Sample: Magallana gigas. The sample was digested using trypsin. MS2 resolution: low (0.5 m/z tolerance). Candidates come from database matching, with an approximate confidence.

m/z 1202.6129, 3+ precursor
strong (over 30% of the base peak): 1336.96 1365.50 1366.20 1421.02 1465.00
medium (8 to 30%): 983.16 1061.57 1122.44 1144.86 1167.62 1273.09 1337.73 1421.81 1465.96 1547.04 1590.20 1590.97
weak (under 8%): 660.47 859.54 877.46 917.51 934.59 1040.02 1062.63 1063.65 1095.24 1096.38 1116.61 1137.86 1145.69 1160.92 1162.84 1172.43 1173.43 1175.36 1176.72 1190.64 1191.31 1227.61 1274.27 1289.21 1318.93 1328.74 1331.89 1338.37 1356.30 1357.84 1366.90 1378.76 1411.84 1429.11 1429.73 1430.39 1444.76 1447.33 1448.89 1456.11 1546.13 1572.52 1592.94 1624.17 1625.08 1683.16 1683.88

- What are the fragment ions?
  {"y10": 1172.43, "y14": 1592.94, "y18++": 983.16, "y21++ +PLL": 1144.86, "y25++": 1336.96, "y26++ +G": 1365.50, "y28++ +AQ": 1465.00, "y30++ +SY": 1590.20, "y31+++ +W": 1122.44, "b7": 877.46, "b8 +G": 934.59, "b8-NH3": 917.51, "b24-H2O++ or b24-NH3++": 1273.09}

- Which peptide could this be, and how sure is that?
  * LQWSYAQGPGETPLLGTTIGHLLQQQAETQPDK	99%